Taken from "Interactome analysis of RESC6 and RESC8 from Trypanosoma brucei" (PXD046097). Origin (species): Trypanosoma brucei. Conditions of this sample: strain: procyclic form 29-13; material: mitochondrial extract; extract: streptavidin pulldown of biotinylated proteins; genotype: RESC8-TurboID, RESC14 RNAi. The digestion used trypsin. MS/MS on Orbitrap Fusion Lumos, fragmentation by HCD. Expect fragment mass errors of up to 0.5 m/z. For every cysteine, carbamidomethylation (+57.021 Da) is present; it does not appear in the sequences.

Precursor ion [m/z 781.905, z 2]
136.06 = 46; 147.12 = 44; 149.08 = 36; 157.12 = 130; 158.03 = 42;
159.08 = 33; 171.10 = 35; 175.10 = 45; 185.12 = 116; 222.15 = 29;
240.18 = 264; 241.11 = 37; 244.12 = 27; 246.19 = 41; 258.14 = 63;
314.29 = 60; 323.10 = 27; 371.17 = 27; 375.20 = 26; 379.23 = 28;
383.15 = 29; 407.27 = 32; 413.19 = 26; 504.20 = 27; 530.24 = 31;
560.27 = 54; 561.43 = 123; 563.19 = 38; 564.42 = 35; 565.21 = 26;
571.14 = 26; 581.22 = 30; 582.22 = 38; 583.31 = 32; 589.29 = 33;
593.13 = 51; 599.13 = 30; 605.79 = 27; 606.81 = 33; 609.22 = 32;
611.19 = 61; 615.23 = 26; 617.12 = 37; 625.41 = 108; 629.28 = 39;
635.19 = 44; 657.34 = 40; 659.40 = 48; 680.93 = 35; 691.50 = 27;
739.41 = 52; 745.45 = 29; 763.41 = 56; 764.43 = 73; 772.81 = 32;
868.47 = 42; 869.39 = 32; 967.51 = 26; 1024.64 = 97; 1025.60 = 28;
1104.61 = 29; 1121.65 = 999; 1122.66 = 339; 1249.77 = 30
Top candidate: ALEKPGVEFVCGTR, 99%
Modifications: only the fixed ones; Elemental formula: C68H111N19O21S; Calculated mass: 1561.7923 Da; Bond coverage: 8 of 13; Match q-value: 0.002; Protein: Dolichol-phosphate mannosyltransferase subunit 1 (Tb10.70.2610, Q38BE0); Neutral mass: 1561.795 Da; Order not shown by the fragments: A1-L2, F9-T13
Interpreted peaks: 175.10: y1 | 739.41: y6 | 868.47: y7 | 967.51: y8 | 1024.64: y9 | 1121.65: y10 | 561.43: y10^2 | 1249.77: y11 | 625.41: y11^2 | 185.12: b2 | 314.29: b3 | 258.14: y2-18 | 1104.61: y10-17 | 157.12: a2 or y1-18 | 1025.60: y9 isotope | 1122.66: y10 isotope